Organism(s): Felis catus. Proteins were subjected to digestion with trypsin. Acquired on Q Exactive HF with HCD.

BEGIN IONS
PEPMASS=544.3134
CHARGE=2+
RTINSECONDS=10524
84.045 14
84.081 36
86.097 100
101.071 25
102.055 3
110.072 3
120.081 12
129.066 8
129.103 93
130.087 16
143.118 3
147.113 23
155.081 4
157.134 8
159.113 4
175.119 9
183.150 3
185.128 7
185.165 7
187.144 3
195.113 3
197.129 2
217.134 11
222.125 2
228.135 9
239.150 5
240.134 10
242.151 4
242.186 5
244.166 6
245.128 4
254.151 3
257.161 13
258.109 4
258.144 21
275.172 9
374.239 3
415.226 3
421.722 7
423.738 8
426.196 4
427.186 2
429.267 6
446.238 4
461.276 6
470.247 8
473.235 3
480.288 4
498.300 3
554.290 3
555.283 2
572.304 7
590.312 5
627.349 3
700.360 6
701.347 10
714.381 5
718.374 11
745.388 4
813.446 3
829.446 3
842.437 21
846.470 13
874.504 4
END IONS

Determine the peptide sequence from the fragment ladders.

Precursor m/z = 544.3134, charge = 2+, neutral mass = 1086.612 Da.

Reading from the C-terminal end, the y series starts at water plus a proton (19.018):
y1 147.113: +128.095 = K
y2 275.172: +128.059 = Q
y3 374.239: +99.067 = V
y4 461.276: +87.037 = S
y5 590.312: +129.036 = E
y6 718.374: +128.062 = Q
y7 846.470: +128.096 = K
Remaining mass between the last y ion and MH+: 241.15 = a gap consistent with L/I + Q

Start at 1.007 (a proton) and follow the b series from the N-terminus:
b 129.066: +128.059 = a gap consistent with Q, or A + G
b 242.151: +113.085 = L/I
b 498.300: +256.149 = a gap consistent with K + Q
b 627.349: +129.049 = E
b 714.381: +87.032 = S
b 813.446: +99.065 = V
Spacing between the final b ion and MH+ minus water: 256.16 = a gap consistent with K + Q

Result: [gap 128.059]LKQESVQK, incomplete where a mass is shown. Leu and Ile weigh the same, so both are written L.

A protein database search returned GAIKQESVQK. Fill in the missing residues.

128.059 = GA (calculated 128.059)
The peptide's calculated mass is 1086.603 Da.

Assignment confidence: 0.99
Peak assignments:
84.045  Imm-E-H2O
84.081  Imm-K-NH3
86.097  Imm-L/I
101.071  a2
102.055  Imm-E
129.066  b2
129.103  y1-H2O
130.087  y1-NH3
147.113  y1
157.134  internal AI-CO
185.128  internal AI
228.135  internal VQ
242.151  b3
242.186  internal IK
257.161  y2-H2O
258.109  internal QE
258.144  y2-NH3
275.172  y2
374.239  y3
415.226  y7-NH3++
423.738  y7++
461.276  y4
473.235  internal KQES
480.288  y8++
498.300  b5
572.304  y5-H2O
590.312  y5
627.349  b6
700.360  y6-H2O
701.347  y6-NH3
714.381  b7
718.374  y6
813.446  b8
829.446  y7-NH3
846.470  y7